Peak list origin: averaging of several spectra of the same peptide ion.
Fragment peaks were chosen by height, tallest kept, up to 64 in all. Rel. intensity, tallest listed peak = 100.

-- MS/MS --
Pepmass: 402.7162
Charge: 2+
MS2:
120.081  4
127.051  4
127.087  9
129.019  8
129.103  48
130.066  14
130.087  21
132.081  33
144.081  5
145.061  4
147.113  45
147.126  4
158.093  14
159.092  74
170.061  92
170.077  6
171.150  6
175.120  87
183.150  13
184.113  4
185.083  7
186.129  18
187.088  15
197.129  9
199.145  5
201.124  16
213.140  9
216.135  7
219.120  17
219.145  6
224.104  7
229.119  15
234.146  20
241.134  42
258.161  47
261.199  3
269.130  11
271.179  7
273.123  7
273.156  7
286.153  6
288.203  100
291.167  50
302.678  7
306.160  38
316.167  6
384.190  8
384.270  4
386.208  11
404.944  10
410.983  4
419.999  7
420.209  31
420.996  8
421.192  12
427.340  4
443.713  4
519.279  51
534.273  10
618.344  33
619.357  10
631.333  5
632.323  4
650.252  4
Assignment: WVVEGSK [0.99]
Modifications: none
Molecular formula: C37H57N9O11
Explained intensity: 38%
Bonds covered: 6 of 6
Source protein: Large ribosomal subunit protein bL19 (rplS, P0A7K6)
Location: 31-37
Organism: Escherichia coli
Peak assignments: 129.10 (y1-H2O) | 130.09 (y1-NH3) | 147.11 (y1) | 159.09 (imm(W)) | 216.14 (y2-H2O) | 234.15 (y2) | 258.16 (a2) | 273.16 (y3-H2O) | 286.15 (b2) | 291.17 (y3) | 420.21 (y4) | 519.28 (y5) | 618.34 (y6) | 619.36 (y6 13C)

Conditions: Derived from Escherichia coli. The technique used to fragment the peptides was HCD.